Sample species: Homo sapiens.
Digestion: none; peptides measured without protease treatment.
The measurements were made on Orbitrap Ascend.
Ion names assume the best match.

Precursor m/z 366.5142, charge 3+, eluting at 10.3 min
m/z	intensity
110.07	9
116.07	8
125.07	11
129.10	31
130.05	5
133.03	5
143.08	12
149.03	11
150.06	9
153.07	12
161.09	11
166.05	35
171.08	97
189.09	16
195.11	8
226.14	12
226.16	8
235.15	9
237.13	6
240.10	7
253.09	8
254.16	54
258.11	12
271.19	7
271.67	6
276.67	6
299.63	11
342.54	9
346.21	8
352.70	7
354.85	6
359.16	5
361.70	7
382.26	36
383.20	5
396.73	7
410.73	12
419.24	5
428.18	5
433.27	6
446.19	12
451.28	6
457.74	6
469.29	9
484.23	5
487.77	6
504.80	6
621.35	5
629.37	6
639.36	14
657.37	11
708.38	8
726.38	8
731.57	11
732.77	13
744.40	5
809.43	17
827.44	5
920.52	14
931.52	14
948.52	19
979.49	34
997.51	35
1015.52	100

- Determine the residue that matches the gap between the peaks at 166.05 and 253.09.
  A difference of 87.04 is observed; it matches serine (S), residue mass 87.03.

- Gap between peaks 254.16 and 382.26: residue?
  That is a gap of 128.10, so it matches lysine (K) (residue mass 128.09).

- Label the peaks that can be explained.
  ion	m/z
y1 +M[+15.9949]	166.05
y2 +S	253.09
b2 +RP	254.16
b3 +K	382.26
b4 +S	469.29
b4++	235.15
b6 +TS	657.37
y2-CH4SO	189.09
b2-NH3	237.13
b4-H2O	451.28
b4-H2O++	226.14
b5-H2O++	276.67
b6-H2O	639.36
b8-H2O	827.44
b9-H2O++	457.74
a6	629.37

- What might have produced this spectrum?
  RPKSTSTSSM[+15.9949] 0.99

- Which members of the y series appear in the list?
  y1 and y2.

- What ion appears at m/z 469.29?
  m/z 469.29 = b4; the first 4 residues (RPKS), charge 1+.

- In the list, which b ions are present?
  b2, b3, b4 and b6.